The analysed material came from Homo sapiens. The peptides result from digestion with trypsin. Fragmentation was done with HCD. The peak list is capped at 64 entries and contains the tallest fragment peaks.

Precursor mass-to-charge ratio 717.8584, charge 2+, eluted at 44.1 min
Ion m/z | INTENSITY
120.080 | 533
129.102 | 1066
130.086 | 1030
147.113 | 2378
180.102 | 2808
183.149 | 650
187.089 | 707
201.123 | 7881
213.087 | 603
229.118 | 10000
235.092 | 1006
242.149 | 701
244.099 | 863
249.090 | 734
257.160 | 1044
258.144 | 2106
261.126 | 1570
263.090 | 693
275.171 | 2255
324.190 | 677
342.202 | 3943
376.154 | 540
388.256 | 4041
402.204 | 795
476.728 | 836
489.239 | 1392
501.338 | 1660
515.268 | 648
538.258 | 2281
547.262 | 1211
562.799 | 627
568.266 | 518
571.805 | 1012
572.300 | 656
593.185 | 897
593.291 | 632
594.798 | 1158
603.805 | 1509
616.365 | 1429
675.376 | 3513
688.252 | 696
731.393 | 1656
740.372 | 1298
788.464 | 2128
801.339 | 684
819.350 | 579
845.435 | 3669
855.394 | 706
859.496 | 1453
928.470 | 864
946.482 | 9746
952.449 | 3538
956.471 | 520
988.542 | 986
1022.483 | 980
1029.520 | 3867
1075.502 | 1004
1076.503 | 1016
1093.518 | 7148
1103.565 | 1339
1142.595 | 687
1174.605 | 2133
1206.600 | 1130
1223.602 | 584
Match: DLIM[+15.9949]TNDDILQK [firm]
Molecular formula: C60H103N15O23S
Theoretical neutral mass: 1433.7072 Da
Mass error: -3.4 ppm
Cleavages seen: 10 of 11
Observed mass: 1433.702 Da
What each peak is:
mz,ion
129.102,y1-H2O
130.086,y1-NH3
147.113,y1
201.123,a2
229.118,b2
242.149,internal LQ
249.090,internal M[+15.9949]T
257.160,y2-H2O
258.144,y2-NH3
261.126,internal IM[+15.9949]
275.171,y2
324.190,b3-H2O
342.202,b3
388.256,y3
489.239,b4
501.338,y4
538.258,y9-H2O(2+)
547.262,y9(2+)
571.805,y10-CH4SO(2+)
594.798,y10-H2O(2+)
603.805,y10(2+)
616.365,y5
731.393,y6
801.339,b7-H2O
819.350,b7
845.435,y7
928.470,y8-H2O
946.482,y8
1029.520,y9-CH4SO
1075.502,y9-H2O
1076.503,y9-H2O iso1
1093.518,y9
1206.600,y10